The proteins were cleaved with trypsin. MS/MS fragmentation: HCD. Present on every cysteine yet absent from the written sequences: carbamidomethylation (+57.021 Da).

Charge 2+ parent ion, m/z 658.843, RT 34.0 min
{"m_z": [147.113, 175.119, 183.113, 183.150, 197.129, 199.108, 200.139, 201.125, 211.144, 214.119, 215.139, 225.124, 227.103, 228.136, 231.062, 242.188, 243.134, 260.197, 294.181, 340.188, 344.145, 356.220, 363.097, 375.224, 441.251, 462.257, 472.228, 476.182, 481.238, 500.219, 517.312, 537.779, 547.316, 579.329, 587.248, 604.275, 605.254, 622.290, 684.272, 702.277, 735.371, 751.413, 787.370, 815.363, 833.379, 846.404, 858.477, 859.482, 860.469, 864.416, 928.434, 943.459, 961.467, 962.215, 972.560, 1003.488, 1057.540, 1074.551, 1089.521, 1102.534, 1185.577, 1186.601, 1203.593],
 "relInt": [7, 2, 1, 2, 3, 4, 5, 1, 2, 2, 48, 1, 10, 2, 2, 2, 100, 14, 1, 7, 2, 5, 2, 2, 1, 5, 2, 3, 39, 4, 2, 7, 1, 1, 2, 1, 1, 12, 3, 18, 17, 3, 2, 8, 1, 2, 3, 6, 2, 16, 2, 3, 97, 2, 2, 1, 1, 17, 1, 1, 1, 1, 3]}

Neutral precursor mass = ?
The calculation (m/z − 1.00728) × 2 returns 1315.671 Da.

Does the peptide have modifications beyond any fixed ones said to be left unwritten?
No.

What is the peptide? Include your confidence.
LELPELCSDLK 99%

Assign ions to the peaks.
147.113 [y1], 183.150 [internal LP-CO], 199.108 [internal PE-CO], 211.144 [internal LP], 215.139 [a2], 225.124 [b2-H2O], 227.103 [internal PE], 242.188 [y2-H2O], 243.134 [b2], 260.197 [y2], 340.188 [internal ELP], 356.220 [b3], 363.097 [internal CSD], 375.224 [y3], 462.257 [y4], 472.228 [y8-H2O²⁺], 476.182 [internal LCSD], 481.238 [y8²⁺], 500.219 [internal PELC], 537.779 [y9²⁺], 587.248 [internal PELCS], 604.275 [y5-H2O], 622.290 [y5], 702.277 [internal PELCSD], 735.371 [y6], 846.404 [y7-H2O], 864.416 [y7], 943.459 [y8-H2O], 961.467 [y8], 1074.551 [y9], 1185.577 [y10-H2O], 1203.593 [y10]

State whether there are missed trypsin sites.
The peptide contains none.